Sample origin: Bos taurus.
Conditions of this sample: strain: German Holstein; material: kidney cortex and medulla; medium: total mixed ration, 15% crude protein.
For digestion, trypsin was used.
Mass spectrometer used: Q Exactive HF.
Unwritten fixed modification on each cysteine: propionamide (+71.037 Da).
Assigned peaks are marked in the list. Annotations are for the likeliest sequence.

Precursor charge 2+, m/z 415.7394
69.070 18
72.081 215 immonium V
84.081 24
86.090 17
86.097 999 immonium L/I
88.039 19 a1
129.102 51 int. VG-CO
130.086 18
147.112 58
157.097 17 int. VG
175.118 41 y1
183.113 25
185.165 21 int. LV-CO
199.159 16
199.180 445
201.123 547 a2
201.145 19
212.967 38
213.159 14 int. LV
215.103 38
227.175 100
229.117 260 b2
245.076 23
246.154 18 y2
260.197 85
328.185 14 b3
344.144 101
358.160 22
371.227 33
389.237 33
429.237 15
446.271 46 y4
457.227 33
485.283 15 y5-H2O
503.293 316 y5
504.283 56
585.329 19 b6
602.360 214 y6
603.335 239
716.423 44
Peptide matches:
#1 DLVGSLAR (0.95)
Bonds covered: 5 of 7
Stretches of unproven order: D1-L2, S5-L6